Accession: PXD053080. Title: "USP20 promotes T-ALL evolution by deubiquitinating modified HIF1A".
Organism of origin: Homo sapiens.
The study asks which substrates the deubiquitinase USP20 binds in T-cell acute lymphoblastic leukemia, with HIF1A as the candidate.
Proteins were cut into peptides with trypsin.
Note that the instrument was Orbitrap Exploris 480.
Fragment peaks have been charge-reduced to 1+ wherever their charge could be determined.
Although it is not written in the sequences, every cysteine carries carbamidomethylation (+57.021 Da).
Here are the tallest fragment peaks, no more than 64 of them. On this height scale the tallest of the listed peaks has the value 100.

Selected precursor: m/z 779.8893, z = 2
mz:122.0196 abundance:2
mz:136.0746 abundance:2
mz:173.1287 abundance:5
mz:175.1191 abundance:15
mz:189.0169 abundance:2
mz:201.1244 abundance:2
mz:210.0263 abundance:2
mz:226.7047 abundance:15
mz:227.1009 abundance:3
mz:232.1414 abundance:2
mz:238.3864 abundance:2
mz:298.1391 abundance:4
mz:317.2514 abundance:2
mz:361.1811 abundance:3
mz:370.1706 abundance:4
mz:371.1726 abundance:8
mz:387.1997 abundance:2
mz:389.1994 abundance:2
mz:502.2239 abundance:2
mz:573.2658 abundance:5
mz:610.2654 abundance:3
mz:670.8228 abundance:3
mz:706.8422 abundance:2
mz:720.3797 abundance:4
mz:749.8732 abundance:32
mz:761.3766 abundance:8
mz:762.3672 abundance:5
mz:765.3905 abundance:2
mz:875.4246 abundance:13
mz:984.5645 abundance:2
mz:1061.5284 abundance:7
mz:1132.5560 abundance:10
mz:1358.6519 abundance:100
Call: SLPEASVSSKPDEGR
Chance of being right: 99%
Molecular formula: C64H107N19O26
Precursor error: +0.4 ppm
Backbone bonds with an ion: 8 of 14
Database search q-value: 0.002
From protein: OTU domain-containing protein 4 (OTUD4, Q01804)
Location: 922-936
Precursor neutral mass: 1557.764 Da
Order taken from the database: S1-L2, P3-E4, S6-V7, S8-K10, P11-D12
Annotated peaks:
mz:122.0196 abundance:2 label:unknown
mz:136.0746 abundance:2 label:unknown
mz:173.1287 abundance:5 label:a2
mz:175.1191 abundance:15 label:y1
mz:189.0169 abundance:2 label:unknown
mz:201.1244 abundance:2 label:b2
mz:210.0263 abundance:2 label:unknown
mz:226.7047 abundance:15 label:unknown
mz:227.1009 abundance:3 label:unknown
mz:232.1414 abundance:2 label:y2
mz:238.3864 abundance:2 label:unknown
mz:298.1391 abundance:4 label:internal PEA
mz:317.2514 abundance:2 label:unknown
mz:361.1811 abundance:3 label:y3
mz:370.1706 abundance:4 label:unknown
mz:371.1726 abundance:8 label:unknown
mz:387.1997 abundance:2 label:unknown
mz:389.1994 abundance:2 label:unknown
mz:502.2239 abundance:2 label:unknown
mz:573.2658 abundance:5 label:y5
mz:610.2654 abundance:3 label:unknown
mz:670.8228 abundance:3 label:y13-H2O++
mz:706.8422 abundance:2 label:unknown
mz:720.3797 abundance:4 label:unknown
mz:749.8732 abundance:32 label:unknown
mz:761.3766 abundance:8 label:unknown
mz:762.3672 abundance:5 label:unknown
mz:765.3905 abundance:2 label:unknown
mz:875.4246 abundance:13 label:y8
mz:984.5645 abundance:2 label:unknown
mz:1061.5284 abundance:7 label:y10
mz:1132.5560 abundance:10 label:y11
mz:1358.6519 abundance:100 label:y13